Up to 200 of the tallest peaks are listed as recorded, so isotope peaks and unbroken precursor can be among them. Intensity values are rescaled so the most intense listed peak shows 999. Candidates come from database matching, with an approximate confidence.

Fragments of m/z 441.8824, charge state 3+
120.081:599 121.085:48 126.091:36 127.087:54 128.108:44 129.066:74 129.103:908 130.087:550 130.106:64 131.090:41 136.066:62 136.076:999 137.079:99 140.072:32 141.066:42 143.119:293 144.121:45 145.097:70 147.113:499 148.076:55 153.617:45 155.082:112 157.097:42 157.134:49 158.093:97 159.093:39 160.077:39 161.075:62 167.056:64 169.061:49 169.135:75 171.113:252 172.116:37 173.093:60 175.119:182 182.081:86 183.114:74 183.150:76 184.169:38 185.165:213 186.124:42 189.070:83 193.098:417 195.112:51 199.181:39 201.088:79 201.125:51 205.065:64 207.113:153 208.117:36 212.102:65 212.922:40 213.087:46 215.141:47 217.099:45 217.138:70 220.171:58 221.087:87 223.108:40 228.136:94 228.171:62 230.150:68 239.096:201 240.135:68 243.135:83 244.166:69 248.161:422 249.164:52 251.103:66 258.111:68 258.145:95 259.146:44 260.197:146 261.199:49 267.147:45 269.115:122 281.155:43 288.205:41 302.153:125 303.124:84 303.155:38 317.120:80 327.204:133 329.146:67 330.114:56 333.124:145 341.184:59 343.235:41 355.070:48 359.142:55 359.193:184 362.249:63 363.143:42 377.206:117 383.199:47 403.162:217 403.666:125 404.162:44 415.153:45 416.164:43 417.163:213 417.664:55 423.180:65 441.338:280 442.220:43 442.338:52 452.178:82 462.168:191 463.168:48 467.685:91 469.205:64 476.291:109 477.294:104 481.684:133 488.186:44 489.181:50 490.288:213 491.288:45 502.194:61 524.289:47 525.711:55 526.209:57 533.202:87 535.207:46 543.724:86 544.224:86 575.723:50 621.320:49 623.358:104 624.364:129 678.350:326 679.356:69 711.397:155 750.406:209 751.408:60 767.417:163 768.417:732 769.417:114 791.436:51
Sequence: M(ox)GQEALGMIETK (0.99)
Modified residues: oxidation on M1; Mass error: +3.3 ppm; Intensity explained: 28%; Bonds covered: 9 of 11; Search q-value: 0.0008; Precursor neutral mass: 1322.625 Da
Fragment annotation: 129.103 -> y_1-18 | 130.087 -> y_1-17 | 130.106 -> y_1-18 13C | 131.090 -> y_1-17 13C | 141.066 -> b_2-64 | 147.113 -> y_1 | 205.065 -> b_2 | 230.150 -> y_2-18 | 248.161 -> y_2 | 249.164 -> y_2 13C | 302.153 -> internal LGM | 303.155 -> internal LGM 13C | 329.146 -> internal QEA | 333.124 -> b_3 | 359.193 -> y_3-18 | 377.206 -> y_3 | 462.168 -> b_4 | 463.168 -> b_4 13C | 469.205 -> b_5-64 | 490.288 -> y_4 | 491.288 -> y_4 13C | 533.202 -> b_5 | 678.350 -> y_6 | 679.356 -> y_6 13C | 791.436 -> y_7

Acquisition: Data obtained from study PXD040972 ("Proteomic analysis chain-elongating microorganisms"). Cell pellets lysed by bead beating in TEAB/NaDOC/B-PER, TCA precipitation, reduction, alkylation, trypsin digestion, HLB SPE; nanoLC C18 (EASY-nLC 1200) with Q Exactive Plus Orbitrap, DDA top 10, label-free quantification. Sample details: organism: Clostridium kluyveri-dominated enrichment culture; material: cell pellet; medium: mineral medium. Protease used: trypsin. For these spectra the fragmentation method was HCD.